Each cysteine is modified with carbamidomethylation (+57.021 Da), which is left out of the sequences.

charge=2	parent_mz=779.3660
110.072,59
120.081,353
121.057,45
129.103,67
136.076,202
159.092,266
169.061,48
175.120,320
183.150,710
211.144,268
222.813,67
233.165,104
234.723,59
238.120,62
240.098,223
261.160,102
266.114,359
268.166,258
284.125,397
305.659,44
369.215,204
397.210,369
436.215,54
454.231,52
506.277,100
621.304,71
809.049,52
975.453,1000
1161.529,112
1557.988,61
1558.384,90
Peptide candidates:
1) (fo)-GTPIGEPAADDSLMR | probable
Chemical formula: C64H104N18O25S; Theoretical neutral mass: 1556.7141 Da; Precursor mass error: +2.2 ppm; Matched intensity: 69%; Bonds covered: 7 of 14; Measured neutral mass: 1556.717 Da
Marked peaks: 169.061: b2-H2O | 175.120: y1 | 183.150: PI-CO internal | 211.144: PI internal | 266.114: b3-H2O | 268.166: PIG internal | 284.125: b3 | 369.215: a4 | 397.210: b4 | 454.231: b5 | 506.277: y4 | 621.304: y5 | 975.453: y9 | 1161.529: y11

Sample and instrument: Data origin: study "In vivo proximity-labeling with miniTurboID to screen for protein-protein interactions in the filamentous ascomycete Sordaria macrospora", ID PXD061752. The sample derives from Sordaria macrospora. Experimental condition: material: mycelium, biotin affinity-enriched proteins; medium: Biomalt maize medium. Proteins were digested with trypsin. Spectra were acquired on Q Exactive HF. Fragment peaks have been charge-reduced to 1+ wherever their charge could be determined.